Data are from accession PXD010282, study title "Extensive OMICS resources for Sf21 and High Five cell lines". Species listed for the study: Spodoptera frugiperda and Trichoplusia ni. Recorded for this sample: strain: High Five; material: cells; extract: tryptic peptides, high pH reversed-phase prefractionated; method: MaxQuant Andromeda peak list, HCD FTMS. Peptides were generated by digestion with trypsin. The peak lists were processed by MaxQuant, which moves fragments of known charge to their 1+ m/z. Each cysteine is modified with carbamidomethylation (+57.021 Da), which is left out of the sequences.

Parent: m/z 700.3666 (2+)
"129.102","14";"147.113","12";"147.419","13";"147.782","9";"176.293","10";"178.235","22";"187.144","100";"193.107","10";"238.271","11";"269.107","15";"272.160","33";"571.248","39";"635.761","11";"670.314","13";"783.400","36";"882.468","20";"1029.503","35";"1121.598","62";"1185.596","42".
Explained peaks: y1 +K at 147.11, y5 at 571.25, y6 +V at 670.31, y7 +L at 783.40, y8 +V at 882.47, y9 +M[Oxidation] at 1029.50, y11 +GV at 1185.60, b3 +TIG at 272.16, y1-H2O at 129.10, y11-CH4SO at 1121.60, a2 at 187.14
Best hit: TIGVM[Oxidation]VLVHGDDK, probability 0.99
Mass error: +0.7 ppm; Intensity explained: 80%; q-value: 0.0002; Measured neutral mass: 1398.719 Da; Order not fixed by the main ion series: T1-I2, H9-D12